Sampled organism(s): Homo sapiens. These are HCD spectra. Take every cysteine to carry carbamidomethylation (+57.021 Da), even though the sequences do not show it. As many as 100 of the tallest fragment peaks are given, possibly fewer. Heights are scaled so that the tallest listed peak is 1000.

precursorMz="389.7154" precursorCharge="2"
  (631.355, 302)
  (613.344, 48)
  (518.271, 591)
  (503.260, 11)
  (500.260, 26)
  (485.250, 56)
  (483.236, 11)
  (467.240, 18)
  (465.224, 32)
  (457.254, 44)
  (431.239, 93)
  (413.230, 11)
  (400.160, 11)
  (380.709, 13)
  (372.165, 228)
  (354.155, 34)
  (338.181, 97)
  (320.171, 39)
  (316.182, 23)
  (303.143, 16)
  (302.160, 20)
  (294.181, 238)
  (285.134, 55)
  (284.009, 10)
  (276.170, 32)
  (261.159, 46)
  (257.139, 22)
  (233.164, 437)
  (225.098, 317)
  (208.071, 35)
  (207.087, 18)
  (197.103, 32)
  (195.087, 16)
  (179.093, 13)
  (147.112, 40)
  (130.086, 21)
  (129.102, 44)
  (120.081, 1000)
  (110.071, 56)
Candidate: FLSHFK
Assignment confidence: very high, 99%
Error: -1.4 ppm; Bond coverage: 5 of 5; Stretches of unproven order: none
Assigned peaks: y1 at 147.112 | y2 at 294.181 | y3 at 431.239 | y4 at 518.271 | y5 at 631.355 | y5++ at 316.182 | b2 at 261.159 | b4 at 485.250 | y1-H2O at 129.102 | y1-NH3 at 130.086 | y2-H2O at 276.170 | y3-H2O at 413.230 | y4-H2O at 500.260 | y5-H2O at 613.344 | b4-H2O at 467.240 | a2 at 233.164 | a4 at 457.254 | p-H2O++ at 380.709 | internal SH-CO at 197.103 | internal SH-H2O at 207.087 | internal SH at 225.098 | internal HF-CO at 257.139 | internal HF at 285.134 | internal LSH-H2O at 320.171 | internal LSH at 338.181 | internal SHF-H2O at 354.155 | internal SHF at 372.165 | imm H at 110.071 | imm F at 120.081